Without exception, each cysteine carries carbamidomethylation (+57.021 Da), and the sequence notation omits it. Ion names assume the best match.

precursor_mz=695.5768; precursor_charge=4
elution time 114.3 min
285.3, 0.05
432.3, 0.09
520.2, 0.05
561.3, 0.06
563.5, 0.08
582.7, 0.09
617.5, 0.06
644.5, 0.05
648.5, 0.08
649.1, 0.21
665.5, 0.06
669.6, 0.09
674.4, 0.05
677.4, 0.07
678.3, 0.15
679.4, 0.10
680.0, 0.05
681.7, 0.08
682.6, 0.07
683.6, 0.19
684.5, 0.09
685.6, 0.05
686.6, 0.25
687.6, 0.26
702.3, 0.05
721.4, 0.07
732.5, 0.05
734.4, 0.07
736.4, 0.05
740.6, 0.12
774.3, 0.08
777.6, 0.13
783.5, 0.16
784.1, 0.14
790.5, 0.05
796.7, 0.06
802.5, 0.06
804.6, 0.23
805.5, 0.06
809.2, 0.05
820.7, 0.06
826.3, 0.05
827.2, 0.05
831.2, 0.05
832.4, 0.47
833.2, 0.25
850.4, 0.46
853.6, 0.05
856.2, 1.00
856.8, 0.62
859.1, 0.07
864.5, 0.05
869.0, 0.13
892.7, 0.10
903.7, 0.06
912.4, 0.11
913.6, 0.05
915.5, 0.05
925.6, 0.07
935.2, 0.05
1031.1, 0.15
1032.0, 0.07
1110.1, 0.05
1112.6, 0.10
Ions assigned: b4 432.3, b5 561.3, y5 648.5, y19³⁺ 740.6, y20³⁺ 783.5, y13²⁺ 804.6, y21³⁺ 832.4, y22³⁺ 856.2, y14²⁺ 869.0, b9-H2O 912.4, y15²⁺ 925.6, y17²⁺ 1031.1, y19²⁺ 1110.1
Proposed peptide: NVAFEGTPNLEGFYDFN(+0.98)SKDETKR
Assignment confidence: 80%
Could also be: NVAFEGTPNLEGFYDFNSKDETKR(+0.98) - 5%
Localization is not certain.
Measured neutral mass: 2778.278 Da

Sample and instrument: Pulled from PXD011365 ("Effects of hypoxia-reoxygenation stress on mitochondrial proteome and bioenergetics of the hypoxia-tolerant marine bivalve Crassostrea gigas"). The material is from Magallana gigas. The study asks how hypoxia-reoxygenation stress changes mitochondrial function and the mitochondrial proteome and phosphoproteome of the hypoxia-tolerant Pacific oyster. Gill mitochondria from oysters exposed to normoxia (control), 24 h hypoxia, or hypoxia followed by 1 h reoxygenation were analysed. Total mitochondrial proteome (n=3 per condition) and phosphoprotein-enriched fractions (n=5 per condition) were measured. The protease here was trypsin. Fragmentation = CID. The fragment scans are low resolution (about ±0.5 m/z).